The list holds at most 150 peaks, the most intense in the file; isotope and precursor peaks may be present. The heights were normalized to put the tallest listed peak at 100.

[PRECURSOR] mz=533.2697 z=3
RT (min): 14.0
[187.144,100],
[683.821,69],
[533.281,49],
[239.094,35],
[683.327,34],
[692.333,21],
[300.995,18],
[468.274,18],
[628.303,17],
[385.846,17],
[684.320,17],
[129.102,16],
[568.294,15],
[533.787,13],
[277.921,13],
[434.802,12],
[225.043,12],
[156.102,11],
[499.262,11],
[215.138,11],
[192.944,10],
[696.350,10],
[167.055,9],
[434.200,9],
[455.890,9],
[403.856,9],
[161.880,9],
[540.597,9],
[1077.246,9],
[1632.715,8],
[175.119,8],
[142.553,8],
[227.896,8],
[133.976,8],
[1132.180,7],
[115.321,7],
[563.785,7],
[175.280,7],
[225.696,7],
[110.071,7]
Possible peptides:
#1 TIQEETK[Lactyl]QHQQR (strong, 85%)
Chemical formula: C65H108N22O25; Precursor error: +1.0 ppm; Matched intensity: 48%; Cleavages seen: 7 of 11; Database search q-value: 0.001; Neutral mass: 1596.787 Da
Interpreted peaks: 110.071 -> H immonium, 175.119 -> y1, 187.144 -> a2, 215.138 -> b2, 499.262 -> y7²⁺, 563.785 -> y8²⁺, 568.294 -> y4, 628.303 -> y9²⁺, 683.327 -> y10-H2O²⁺, 683.821 -> y10-NH3²⁺, 684.320 -> y10-NH3²⁺+i, 692.333 -> y10²⁺, 696.350 -> y5

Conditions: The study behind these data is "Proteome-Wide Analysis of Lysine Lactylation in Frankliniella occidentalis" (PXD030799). Sample organism: Frankliniella sp. BIOUG14947-G11. Sample conditions: material: whole insect; extract: anti-lactyllysine immunoaffinity enrichment. Proteins were subjected to digestion with trypsin. The fragmentation method was HCD, and the measurements were made on Q Exactive HF.